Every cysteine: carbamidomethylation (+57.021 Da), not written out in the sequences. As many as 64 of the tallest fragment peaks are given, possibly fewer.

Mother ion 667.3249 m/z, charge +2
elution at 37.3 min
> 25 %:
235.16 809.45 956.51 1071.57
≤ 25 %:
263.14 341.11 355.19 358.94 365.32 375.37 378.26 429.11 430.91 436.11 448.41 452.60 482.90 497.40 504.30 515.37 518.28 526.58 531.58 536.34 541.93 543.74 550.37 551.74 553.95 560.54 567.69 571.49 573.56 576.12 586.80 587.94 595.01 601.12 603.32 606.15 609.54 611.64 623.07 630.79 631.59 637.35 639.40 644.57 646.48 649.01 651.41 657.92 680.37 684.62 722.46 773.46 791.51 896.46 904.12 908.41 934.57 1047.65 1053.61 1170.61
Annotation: 375.37 [y3], 504.30 [y4], 651.41 [y5], 722.46 [y6], 809.45 [y7], 956.51 [y8], 1071.57 [y9], 536.34 [y9++], 1170.61 [y10], 263.14 [b2], 378.26 [b3], 791.51 [y7-H2O], 1053.61 [y9-H2O], 235.16 [a2]
Best match: YVDFSAFESLR (very strong)
PTMs: none | Precursor error: +0.2 ppm | Explained intensity: 60% | Cleavages seen: 8 of 10 | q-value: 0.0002 | Neutral mass: 1332.635 Da

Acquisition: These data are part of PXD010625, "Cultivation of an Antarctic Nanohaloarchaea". Conditions of this sample: run type: fraction series; organism: Candidatus Nanohaloarchaeum antarcticus with Halorubrum lacusprofundi (enrichment co-culture); material: cells (whole cell protein extract); extract: SDS-PAGE gel slice, in-gel trypsin digest; fraction: gel slice 95-175 kDa. Proteolysis was carried out with trypsin. The mass spectrometer was Orbitrap Fusion Lumos. The fragment scans are low resolution (about ±0.5 m/z).